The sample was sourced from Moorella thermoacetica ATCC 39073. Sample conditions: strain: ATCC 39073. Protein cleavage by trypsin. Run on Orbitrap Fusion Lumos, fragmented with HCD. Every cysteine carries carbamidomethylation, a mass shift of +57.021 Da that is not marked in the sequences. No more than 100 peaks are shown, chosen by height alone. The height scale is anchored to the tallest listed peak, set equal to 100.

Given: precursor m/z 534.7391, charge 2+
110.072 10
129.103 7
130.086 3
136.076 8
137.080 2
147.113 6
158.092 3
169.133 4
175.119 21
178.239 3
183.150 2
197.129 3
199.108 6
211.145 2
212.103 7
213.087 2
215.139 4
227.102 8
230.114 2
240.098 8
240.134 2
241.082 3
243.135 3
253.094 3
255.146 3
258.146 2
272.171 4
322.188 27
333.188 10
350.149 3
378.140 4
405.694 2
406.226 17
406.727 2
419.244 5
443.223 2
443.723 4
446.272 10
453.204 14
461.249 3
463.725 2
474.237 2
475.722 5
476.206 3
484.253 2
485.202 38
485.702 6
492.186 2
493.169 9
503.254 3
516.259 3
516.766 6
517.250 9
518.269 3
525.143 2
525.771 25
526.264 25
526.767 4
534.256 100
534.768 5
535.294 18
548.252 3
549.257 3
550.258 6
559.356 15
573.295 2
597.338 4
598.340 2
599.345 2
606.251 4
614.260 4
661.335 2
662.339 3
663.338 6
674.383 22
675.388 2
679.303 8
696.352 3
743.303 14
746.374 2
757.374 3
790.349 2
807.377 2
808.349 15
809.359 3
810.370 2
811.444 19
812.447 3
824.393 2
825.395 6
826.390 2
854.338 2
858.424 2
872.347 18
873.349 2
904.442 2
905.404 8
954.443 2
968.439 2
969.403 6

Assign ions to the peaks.
175.119 y1+, 614.260 y4+, 743.303 y5+, 872.347 y6+, 969.403 y7+, 485.202 y7++, 197.129 b2+, 158.092 y1-NH3+, 679.303 y5-CH4SO+, 808.349 y6-CH4SO+, 854.338 y6-H2O+, 905.404 y7-CH4SO+, 453.204 y7-CH4SO++, 169.133 a2+, 136.076 immonium Y, 137.080 immonium Y M+1, 485.702 y7++ M+1, 809.359 y6-CH4SO+ M+1, 810.370 y6-CH4SO+ M+2, 873.349 y6+ M+1

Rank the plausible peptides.
#1 VPEEEM(ox)YR (prob. 0.99)
Likely also present: VGTM(ox)IEM(ox)PR [z=2] - 258.146 b3+, 272.171 y2+, 518.269 b5+, 548.252 y4+, 661.335 y5+